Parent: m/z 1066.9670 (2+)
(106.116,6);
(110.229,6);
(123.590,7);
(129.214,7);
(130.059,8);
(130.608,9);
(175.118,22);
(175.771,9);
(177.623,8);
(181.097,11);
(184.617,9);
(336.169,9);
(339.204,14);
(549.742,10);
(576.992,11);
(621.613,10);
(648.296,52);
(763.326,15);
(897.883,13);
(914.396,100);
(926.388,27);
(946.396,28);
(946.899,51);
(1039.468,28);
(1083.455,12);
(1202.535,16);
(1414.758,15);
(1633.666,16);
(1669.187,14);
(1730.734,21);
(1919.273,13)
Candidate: AGLPPM[Oxidation]C[Carbamidomethyl]STYIYDGETGER, probability 90%
PTMs: oxidation on M6 and carbamidomethylation on C7
Error: +0.2 ppm
Share of listed intensity explained: 67%
Taxon: Prevotella intermedia
Observed mass: 2131.919 Da
Order not shown by the fragments: A1-L3, P5-T9, G14-E18
Annotated peaks: y_16-CH4SO^2 = 914.396 | y_6 = 648.296 | y_16^2 iso1 = 946.899 | y_16^2 = 946.396 | y_9 = 1039.468 | y_8 = 926.388 | y_1 = 175.118 | y_15-CH4SO = 1730.734 | y_10 = 1202.535 | y_7 = 763.326 | b_4 = 339.204 | y_15^2 = 897.883

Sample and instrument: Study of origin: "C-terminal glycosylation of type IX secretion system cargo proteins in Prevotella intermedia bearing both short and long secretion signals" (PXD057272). Sampled organism(s): Prevotella intermedia ATCC 25611 = DSM 20706. Conditions of this sample: strain: ATCC 25611; medium: brain-heart infusion and tryptic soy broth with hemin, vitamin K and cysteine; time: 24 h growth. For digestion, trypsin was used. The data come from Orbitrap Fusion Lumos.